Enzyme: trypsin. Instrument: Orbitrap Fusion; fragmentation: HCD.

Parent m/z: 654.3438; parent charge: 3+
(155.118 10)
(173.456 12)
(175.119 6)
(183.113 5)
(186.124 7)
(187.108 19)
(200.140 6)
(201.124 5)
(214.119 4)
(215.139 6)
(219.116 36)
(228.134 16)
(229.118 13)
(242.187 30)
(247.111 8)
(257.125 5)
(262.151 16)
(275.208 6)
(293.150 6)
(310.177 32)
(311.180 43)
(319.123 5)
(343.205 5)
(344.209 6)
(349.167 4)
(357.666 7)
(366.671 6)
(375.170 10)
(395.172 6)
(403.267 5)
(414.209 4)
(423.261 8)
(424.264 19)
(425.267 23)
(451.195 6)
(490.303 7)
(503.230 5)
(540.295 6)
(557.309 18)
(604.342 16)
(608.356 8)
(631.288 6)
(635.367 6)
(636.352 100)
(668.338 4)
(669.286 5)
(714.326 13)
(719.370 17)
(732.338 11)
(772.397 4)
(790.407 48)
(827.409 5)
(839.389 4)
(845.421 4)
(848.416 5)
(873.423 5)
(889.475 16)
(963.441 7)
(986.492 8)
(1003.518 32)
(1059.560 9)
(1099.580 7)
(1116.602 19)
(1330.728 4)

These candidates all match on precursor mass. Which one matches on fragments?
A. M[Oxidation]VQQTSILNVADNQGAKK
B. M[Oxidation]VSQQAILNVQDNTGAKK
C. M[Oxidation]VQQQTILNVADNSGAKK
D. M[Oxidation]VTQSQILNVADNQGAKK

C, that is, M[Oxidation]VQQQTILNVADNSGAKK. Matched b and y fragment ions: 5 for A, 3 for B, 16 for C and 3 for D.

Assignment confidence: 0.99
Ions assigned:
- 275.208: y2
- 403.267: y4
- 490.303: y5
- 604.342: y6
- 719.370: y7
- 790.407: y8
- 889.475: y9
- 1003.518: y10
- 1116.602: y11
- 1330.728: y13
- 247.111: b2
- 375.170: b3
- 503.230: b4
- 631.288: b5
- 732.338: b6
- 845.421: b7
- 772.397: y8-H2O
- 986.492: y10-NH3
- 1099.580: y11-NH3
- 183.113: b2-CH4SO
- 668.338: b6-CH4SO
- 714.326: b6-H2O
- 827.409: b7-H2O
- 219.116: a2